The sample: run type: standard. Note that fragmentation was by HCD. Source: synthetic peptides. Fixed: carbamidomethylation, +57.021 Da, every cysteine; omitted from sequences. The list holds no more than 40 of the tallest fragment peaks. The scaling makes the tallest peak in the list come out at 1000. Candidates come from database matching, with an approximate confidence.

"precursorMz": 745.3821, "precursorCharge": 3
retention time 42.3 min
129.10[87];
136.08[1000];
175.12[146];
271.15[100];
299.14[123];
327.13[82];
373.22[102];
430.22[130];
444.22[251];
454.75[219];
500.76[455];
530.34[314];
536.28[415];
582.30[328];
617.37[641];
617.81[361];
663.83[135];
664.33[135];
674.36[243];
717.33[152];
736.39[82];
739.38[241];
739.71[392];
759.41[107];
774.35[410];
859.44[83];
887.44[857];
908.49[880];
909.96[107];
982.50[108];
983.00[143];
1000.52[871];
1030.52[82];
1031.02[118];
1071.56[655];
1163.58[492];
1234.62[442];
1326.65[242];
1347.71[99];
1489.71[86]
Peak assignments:
175.12 y1+
530.34 y5+
617.37 y6+
373.22 y7++
908.49 y8+
454.75 y8++
1071.56 y9+
536.28 y9++
1234.62 y10+
617.81 y10++
1347.71 y11+
674.36 y11++
759.41 y13++
982.50 y17++
271.15 b2+
717.33 b6+
774.35 b7+
887.44 b8+
444.22 b8++
1000.52 b9+
500.76 b9++
1163.58 b10+
582.30 b10++
1326.65 b11+
663.83 b11++
1489.71 b12+
1030.52 b18++
859.44 a8+
739.38 parent-H2O+++
739.71 parent-NH3+++
299.14 internal YY-CO
327.13 internal YY
136.08 immonium Y
664.33 b11++ M+1
983.00 y17++ M+1
1031.02 b18++ M+1
Proposed sequence: NRPSFDGILYYYQSGGKIR
Est. probability: 99%
PTMs: none
Elemental formula: C102H152N28O29
Monoisotopic mass: 2233.1280 Da
Intensity explained: 97%
Order not shown by the fragments: N1-R2, P3-D6, G15-I18